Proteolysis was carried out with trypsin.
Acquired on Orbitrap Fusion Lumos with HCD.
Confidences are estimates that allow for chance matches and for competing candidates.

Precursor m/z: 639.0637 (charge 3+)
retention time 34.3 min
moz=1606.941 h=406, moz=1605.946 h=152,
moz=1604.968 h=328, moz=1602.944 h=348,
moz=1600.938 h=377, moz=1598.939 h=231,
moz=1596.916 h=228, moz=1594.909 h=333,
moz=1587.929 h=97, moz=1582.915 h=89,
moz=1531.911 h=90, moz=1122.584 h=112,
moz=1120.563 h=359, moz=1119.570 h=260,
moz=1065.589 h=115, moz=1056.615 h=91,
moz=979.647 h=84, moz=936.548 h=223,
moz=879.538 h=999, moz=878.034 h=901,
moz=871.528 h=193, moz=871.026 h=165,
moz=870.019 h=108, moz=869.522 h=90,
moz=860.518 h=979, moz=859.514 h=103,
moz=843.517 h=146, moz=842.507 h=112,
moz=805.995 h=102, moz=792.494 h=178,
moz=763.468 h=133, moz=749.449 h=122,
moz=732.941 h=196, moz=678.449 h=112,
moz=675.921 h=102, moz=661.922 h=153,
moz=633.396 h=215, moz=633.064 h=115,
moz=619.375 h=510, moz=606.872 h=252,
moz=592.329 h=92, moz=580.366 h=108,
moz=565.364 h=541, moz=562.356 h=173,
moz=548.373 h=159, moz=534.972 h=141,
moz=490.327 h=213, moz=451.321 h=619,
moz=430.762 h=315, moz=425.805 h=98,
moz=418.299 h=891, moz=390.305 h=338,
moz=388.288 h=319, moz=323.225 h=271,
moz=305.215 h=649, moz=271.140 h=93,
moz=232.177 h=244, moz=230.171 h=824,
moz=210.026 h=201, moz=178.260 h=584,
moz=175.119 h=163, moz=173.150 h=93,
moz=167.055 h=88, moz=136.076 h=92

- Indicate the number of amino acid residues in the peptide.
  9 residues in total.

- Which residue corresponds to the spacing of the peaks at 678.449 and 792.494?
  Gap of 114.045 observed, consistent with residue mass 114.043 for asparagine (N).

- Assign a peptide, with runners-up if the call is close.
  * (+304.21)-LK(+304.21)EGSNINK(+304.21): 99%

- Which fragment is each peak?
  418.299 b1, 305.215 whole tag, 451.321 y1, 565.364 y2, 619.375 b6++, 390.305 a1, 936.548 y6, 633.396 parent-NH3+++, 490.327 b3++, 732.941 b8++, 792.494 y4, 562.356 b5++, 749.449 y8++, 1065.589 y7, 633.064 parent-H2O+++, 678.449 y3, 675.921 b7++, 425.805 b2++, 979.647 b3